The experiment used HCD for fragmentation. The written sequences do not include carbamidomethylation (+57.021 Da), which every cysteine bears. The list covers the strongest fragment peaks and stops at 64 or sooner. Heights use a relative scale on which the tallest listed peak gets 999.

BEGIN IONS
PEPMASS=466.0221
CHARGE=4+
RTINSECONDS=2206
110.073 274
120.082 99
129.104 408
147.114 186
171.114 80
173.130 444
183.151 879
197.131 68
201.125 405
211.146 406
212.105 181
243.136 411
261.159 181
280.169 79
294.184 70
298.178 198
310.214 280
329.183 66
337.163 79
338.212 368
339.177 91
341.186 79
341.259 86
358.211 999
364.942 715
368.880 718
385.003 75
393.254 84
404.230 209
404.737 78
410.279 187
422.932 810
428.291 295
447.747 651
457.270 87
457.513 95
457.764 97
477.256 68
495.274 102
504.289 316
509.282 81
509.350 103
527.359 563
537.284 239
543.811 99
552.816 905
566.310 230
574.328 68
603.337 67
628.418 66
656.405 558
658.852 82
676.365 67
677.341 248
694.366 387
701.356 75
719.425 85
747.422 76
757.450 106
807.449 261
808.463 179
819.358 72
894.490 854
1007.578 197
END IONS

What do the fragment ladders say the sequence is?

The neutral mass is 1860.059 Da for the 4+ precursor at m/z 466.0221.

y series from the C-terminal end, starting value H2O + H+ (19.018):
y1 147.114: +128.096 = K
y2 261.159: +114.045 = N
y3 358.211: +97.052 = P
y4 495.274: +137.063 = H
y5 566.310: +71.036 = A
y6 694.366: +128.056 = Q
y7 807.449: +113.083 = L/I
y8 894.490: +87.041 = S
y9 1007.578: +113.088 = L/I
Whole peptide (MH+) minus the last y ion: 853.49 = residues not identified by this step

The b ions, taken from the N-terminus, build up from a proton (1.007):
b ion 341.259: +340.252 = residues not identified by this step
b ion 428.291: +87.032 = S
b ion 527.359: +99.068 = V
b ion 656.405: +129.046 = E
b ion 757.450: +101.045 = T

Joining the ladders at b 757.450 and y 1007.578: 97.05 = P

Partial sequence: [340.252]SVETPLSLQAHPNK. Each L may be isoleucine.

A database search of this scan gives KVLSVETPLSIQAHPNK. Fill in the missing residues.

340.252: KVL, 340.247 by calculation
Peptide mass: 1860.047 Da (calculated).

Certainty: 99%
Peak identities: y1 (147.114), y2 (261.159), y3 (358.211), y4 (495.274), y5 (566.310), y6 (694.366), y7 (807.449), y7++ (404.230), y8 (894.490), y8++ (447.747), y9 (1007.578), y9++ (504.289), y10++ (552.816), y10+++ (368.880), y11++ (603.337), b3 (341.259), b4 (428.291), b5 (527.359), b6 (656.405), b7 (757.450), y1-H2O (129.104), y3-NH3 (341.186), y6-NH3 (677.341), y6-NH3++ (339.177), y10-H2O++ (543.811), y12-H2O++ (658.852), b2-NH3 (211.146), b4-H2O (410.279), b5-H2O (509.350), int(LS-CO) (173.130), int(LS) (201.125), int(PN) (212.105), int(PLS-H2O) (280.169), int(PLS) (298.178), int(SIQ) (329.183), int(QAH) (337.163), Imm-H (110.073)